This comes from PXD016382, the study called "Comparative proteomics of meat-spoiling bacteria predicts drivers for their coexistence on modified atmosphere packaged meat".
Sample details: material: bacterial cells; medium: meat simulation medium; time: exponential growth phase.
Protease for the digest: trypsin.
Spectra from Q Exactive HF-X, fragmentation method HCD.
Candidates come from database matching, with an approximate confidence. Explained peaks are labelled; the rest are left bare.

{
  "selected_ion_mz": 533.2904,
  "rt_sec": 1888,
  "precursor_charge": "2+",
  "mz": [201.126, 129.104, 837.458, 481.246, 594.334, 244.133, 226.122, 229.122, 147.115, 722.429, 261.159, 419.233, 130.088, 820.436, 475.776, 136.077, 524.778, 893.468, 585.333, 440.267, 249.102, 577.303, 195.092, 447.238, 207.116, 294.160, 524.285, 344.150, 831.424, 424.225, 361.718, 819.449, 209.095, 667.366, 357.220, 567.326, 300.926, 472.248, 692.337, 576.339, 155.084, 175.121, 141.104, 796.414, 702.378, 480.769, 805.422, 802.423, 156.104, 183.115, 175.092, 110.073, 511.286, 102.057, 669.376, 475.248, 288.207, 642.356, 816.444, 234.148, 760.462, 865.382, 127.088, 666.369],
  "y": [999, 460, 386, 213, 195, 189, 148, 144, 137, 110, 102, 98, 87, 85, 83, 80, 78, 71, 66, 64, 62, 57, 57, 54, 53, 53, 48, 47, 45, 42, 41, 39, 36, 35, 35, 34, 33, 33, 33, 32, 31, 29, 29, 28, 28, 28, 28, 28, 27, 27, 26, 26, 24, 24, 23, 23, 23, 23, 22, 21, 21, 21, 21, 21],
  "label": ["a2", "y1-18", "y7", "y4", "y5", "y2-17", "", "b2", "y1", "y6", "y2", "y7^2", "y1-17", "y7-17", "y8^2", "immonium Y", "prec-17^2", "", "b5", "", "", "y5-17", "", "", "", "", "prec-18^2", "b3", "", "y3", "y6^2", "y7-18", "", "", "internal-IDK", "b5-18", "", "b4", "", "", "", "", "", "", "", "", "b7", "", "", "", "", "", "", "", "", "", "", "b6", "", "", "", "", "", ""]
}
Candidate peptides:
1) DIDKIGYNK (99%)
PTMs: none
Formula: C47H76N12O16
Calculated mass: 1064.5502 Da
Error: +15.0 ppm
Cleavages seen: 8 of 8
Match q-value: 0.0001
Source protein: ATP-dependent DNA helicase (pcrA, A0AAW8R718)
Residues: 102-110
Observed mass: 1064.566 Da